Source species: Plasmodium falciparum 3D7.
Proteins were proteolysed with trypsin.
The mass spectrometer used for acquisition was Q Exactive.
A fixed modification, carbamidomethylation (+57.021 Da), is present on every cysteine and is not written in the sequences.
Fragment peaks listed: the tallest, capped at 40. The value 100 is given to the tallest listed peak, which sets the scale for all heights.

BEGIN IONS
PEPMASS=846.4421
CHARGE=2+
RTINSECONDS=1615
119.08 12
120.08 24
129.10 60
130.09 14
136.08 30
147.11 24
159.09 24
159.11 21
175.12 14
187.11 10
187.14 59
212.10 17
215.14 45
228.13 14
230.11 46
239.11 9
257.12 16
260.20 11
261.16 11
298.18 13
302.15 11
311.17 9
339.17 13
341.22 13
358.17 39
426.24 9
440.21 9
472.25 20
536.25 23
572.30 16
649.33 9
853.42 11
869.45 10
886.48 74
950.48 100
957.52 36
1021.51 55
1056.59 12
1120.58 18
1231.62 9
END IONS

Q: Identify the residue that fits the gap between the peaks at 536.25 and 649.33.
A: Difference 113.08, in line with leucine or isoleucine (L/I) (residue mass 113.08).

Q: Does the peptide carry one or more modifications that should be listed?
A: Yes. Reportable: oxidation on M12.

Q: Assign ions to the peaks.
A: y8 950.48, y8-CH4SO 886.48, y1-H2O 129.10, a2 187.14, y9 1021.51, int(TQ) 230.11, b2 215.14, int(TQQ) 358.17, y9-CH4SO 957.52, y1 147.11, imm(F) 120.08, y4 536.25, y4-CH4SO 472.25, y10 1120.58, int(TQ-H2O) 212.10, int(QQ) 257.12, b5 572.30, y1-NH3 130.09, int(QV) 228.13, b3-H2O 298.18, y10-CH4SO 1056.59, y7 853.42, y2 261.16, int(PGF) 302.15, y11-NH3 1231.62, b4-H2O 426.24, y5 649.33

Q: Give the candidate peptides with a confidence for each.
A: TITQQVAPGFIM(+15.99)QNK (prob. 0.99)

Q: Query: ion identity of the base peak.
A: It is y8 at m/z 950.48: the last 8 residues (PGFIMQNK), charge 1+.